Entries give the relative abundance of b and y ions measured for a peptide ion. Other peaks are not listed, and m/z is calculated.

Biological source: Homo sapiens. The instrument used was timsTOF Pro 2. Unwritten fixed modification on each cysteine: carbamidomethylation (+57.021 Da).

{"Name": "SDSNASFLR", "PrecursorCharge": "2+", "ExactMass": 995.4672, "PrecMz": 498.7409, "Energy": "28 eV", "data": [[288.2030,29.6,"y2"],[404.1412,29.6,"b4"],[435.2714,29.0,"y3"],[475.1783,21.9,"b5"],[522.3035,84.0,"y4"],[593.3406,63.3,"y5"],[707.3835,49.1,"y6"],[794.4155,100.0,"y7"]]}

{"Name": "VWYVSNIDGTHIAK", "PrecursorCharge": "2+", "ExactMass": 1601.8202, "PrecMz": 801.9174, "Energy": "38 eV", "data": [[218.1499,6.0,"y2"],[286.1550,47.5,"b2"],[331.2340,10.1,"y3"],[449.2183,71.0,"b3"],[468.2929,12.9,"y4"],[548.2867,19.2,"b4"],[569.3406,5.5,"y5"],[626.3621,21.4,"y6"],[635.3188,9.4,"b5"],[741.3890,48.8,"y7"],[749.3617,4.2,"b6"],[854.4730,26.8,"y8"],[862.4457,9.4,"b7"],[968.5160,15.0,"y9"],[977.4727,9.2,"b8"],[1034.4941,3.8,"b9"],[1055.5480,100.0,"y10"],[1135.5419,1.9,"b10"],[1154.6165,25.1,"y11"],[1272.6007,5.7,"b11"],[1317.6797,21.6,"y12"],[1385.6848,5.2,"b12"],[1456.7219,5.6,"b13"]]}

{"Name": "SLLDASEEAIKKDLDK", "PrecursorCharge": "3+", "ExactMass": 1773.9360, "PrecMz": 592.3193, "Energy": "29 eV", "data": [[201.1234,12.5,"b2"],[314.2074,13.5,"b3"],[429.2344,11.6,"b4"],[500.2715,6.8,"b5"],[594.8271,15.1,"y10++"],[618.3457,10.2,"y5"],[638.3432,12.2,"y11++"],[643.3535,9.8,"b12++"],[673.8618,11.6,"y12++"],[700.8670,8.8,"b13++"],[731.3752,42.7,"y13++"],[746.4407,3.9,"y6"],[757.4091,5.3,"b14++"],[787.9172,100.0,"y14++"],[814.9225,16.9,"b15++"],[930.5618,8.0,"y8"],[1059.6045,6.1,"y9"],[1188.6471,13.8,"y10"]]}

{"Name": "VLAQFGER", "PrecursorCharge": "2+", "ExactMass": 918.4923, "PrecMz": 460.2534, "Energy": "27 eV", "data": [[213.1598,78.1,"b2"],[284.1969,24.5,"b3"],[361.1830,47.0,"y3"],[508.2514,33.1,"y4"],[636.3100,60.3,"y5"],[707.3471,100.0,"y6"],[820.4312,34.4,"y7"]]}

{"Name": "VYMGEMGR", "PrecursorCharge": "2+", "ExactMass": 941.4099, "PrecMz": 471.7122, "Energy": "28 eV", "data": [[263.1390,11.0,"b2"],[363.1809,11.5,"y3"],[451.2010,4.3,"b4"],[492.2235,8.9,"y4"],[549.2449,29.9,"y5"],[680.2855,100.0,"y6"],[711.2841,5.6,"b6"],[843.3488,36.2,"y7"]]}

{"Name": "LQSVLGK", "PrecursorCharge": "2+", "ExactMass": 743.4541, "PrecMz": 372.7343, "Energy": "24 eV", "data": [[204.1343,5.6,"y2"],[242.1499,11.6,"b2"],[317.2183,23.6,"y3"],[416.2867,11.4,"y4"],[428.2504,4.5,"b4"],[503.3188,100.0,"y5"],[631.3774,36.3,"y6"]]}

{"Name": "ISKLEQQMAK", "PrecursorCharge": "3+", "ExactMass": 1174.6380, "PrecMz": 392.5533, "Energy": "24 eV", "data": [[329.2183,11.5,"b3"],[349.1904,23.6,"y3"],[424.2207,31.0,"y7++"],[442.3024,24.8,"b4"],[477.2490,15.9,"y4"],[479.7549,12.5,"b8++"],[488.2682,14.9,"y8++"],[515.2735,12.7,"b9++"],[531.7842,100.0,"y9++"],[571.3450,10.1,"b5"],[605.3076,17.3,"y5"],[699.4036,3.1,"b6"],[734.3502,33.4,"y6"],[827.4622,13.2,"b7"],[847.4342,49.0,"y7"],[958.5026,14.4,"b8"]]}

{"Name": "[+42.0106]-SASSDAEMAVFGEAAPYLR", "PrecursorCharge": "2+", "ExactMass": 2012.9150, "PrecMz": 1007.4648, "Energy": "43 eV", "data": [[288.1190,13.9,"b3"],[288.2030,19.3,"y2"],[375.1510,41.3,"b4"],[490.1780,27.3,"b5"],[548.3191,70.0,"y4"],[561.2151,24.7,"b6"],[619.3562,73.1,"y5"],[690.2577,48.4,"b7"],[690.3933,26.9,"y6"],[819.4359,30.9,"y7"],[821.2982,23.3,"b8"],[876.4574,35.0,"y8"],[892.3353,100.0,"b9"],[991.4037,46.2,"b10"],[1023.5258,29.2,"y9"],[1122.5942,35.4,"y10"],[1138.4722,24.2,"b11"],[1193.6313,24.7,"y11"],[1195.4935,14.8,"b12"],[1324.6719,16.1,"y12"],[1395.5732,10.3,"b14"],[1453.7144,24.2,"y13"],[1466.6104,14.8,"b15"]]}

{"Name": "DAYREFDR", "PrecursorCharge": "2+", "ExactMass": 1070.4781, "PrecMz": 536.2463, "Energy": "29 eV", "data": [[437.2143,29.8,"y3"],[506.2358,83.3,"b4"],[566.2569,66.7,"y4"],[635.2784,73.8,"b5"],[782.3468,61.9,"b6"],[897.3737,100.0,"b7"]]}

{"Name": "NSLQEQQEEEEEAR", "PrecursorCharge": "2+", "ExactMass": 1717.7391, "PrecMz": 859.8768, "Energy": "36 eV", "data": [[202.0822,39.9,"b2"],[246.1561,58.3,"y2"],[315.1663,100.0,"b3"],[375.1987,39.9,"y3"],[443.2249,49.4,"b4"],[504.2412,77.8,"y4"],[572.2675,22.8,"b5"],[633.2839,16.5,"y5"],[700.3260,48.7,"b6"],[762.3264,56.3,"y6"],[828.3846,34.8,"b7"],[891.3690,43.0,"y7"],[957.4272,36.1,"b8"],[1019.4276,39.9,"y8"],[1086.4698,36.7,"b9"],[1147.4862,34.2,"y9"],[1276.5288,31.0,"y10"],[1344.5551,14.6,"b11"],[1404.5874,35.4,"y11"],[1517.6714,24.0,"y12"]]}

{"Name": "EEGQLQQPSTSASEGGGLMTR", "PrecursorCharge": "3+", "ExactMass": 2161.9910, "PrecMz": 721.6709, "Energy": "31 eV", "data": [[276.1666,12.1,"y2"],[316.1139,16.1,"b3"],[444.1725,28.1,"b4"],[557.2566,19.6,"b5"],[739.8488,5.6,"y15++"],[803.8781,17.4,"y16++"],[813.3737,7.0,"b7"],[860.4202,100.0,"y17++"],[907.4302,8.0,"y9"],[924.4495,28.4,"y18++"],[1017.4814,12.1,"y20++"],[1478.6904,13.4,"y15"]]}